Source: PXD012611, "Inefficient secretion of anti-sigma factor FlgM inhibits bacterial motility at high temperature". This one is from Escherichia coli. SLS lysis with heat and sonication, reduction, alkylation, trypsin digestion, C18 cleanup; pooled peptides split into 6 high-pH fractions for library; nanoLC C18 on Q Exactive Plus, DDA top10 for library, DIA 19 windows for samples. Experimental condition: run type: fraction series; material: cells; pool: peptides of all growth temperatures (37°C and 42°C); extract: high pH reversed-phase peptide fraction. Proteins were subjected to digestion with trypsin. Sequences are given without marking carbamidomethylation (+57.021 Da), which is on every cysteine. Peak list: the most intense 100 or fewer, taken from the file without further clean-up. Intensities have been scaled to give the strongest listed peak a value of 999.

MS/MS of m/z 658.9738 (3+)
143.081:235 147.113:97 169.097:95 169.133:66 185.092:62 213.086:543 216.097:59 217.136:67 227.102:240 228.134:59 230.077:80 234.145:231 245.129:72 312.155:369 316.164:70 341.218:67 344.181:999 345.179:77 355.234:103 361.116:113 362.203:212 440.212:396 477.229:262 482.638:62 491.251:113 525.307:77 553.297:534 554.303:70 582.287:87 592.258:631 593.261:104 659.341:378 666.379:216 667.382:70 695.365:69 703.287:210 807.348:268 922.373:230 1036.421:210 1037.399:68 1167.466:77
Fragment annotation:
ion	m/z
y5	592.26
int. PDVQL	553.30
int. PDVQ	440.21
int. PDV	312.16
y7	807.35
y4	477.23
b2	143.08
y2	234.15
y8	922.37
int. PDVQLL	666.38
y3	362.20
y9	1036.42
y6-17	703.29
int. MND	361.12
y5 13C	593.26
int. QLL	355.23
y1	147.11
b6	582.29
y3-17	345.18
y10	1167.47
int. PDVQL 13C	554.30
int. PDVQLL 13C	667.38
b7	695.37
int. VQL	341.22
Top candidate: AAPDVQLLMNDSQN[Deamidated]DQSK 99%
Modifications: deamidation on N14
Error: -0.2 ppm
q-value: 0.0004
From protein: D-galactose/methyl-galactoside binding periplasmic protein MglB (mglB, P0AEE5)
Observed mass: 1973.900 Da